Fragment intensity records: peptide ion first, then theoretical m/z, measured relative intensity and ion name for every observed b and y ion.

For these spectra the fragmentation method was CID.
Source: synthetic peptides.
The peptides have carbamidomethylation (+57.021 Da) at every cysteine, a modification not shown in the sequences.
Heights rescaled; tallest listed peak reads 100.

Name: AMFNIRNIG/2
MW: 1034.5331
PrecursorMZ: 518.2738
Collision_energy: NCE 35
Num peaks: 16
189.123 1 y2
203.085 7 b2
303.166 1 y3
350.153 4 b3
417.235 24 y7++
424.216 8 b7++
459.267 23 y4
464.196 5 b4
480.758 100 b8++
482.755 6 y8++
572.352 7 y5
577.280 9 b5
686.394 13 y6
733.381 7 b6
833.463 25 y7
847.424 10 b7

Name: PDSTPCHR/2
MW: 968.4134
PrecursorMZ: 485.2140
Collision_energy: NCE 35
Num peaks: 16
175.119 10 y1
213.087 28 b2
285.134 16 y4++
300.119 11 b3
312.178 6 y2
379.174 36 y6++
401.167 16 b4
436.688 14 y7++
472.209 10 y3
498.219 1 b5
569.261 100 y4
658.250 2 b6
670.309 16 y5
757.341 48 y6
795.309 7 b7
872.368 11 y7

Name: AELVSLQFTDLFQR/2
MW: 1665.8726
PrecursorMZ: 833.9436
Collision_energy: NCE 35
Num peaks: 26
303.178 14 y2
314.171 16 b3
413.239 16 b4
450.246 51 y3
500.271 7 b5
563.330 24 y4
584.311 2 y9++
613.356 24 b6
627.828 2 y10++
677.362 12 y11++
678.357 48 y5
733.904 16 y12++
741.414 26 b7
779.405 57 y6
888.483 23 b8
926.473 88 y7
989.530 17 b9
1054.532 97 y8
1104.557 14 b10
1167.616 32 y9
1217.641 34 b11
1254.648 100 y10
1353.716 11 y11
1364.710 16 b12
1466.800 2 y12
1492.768 10 b13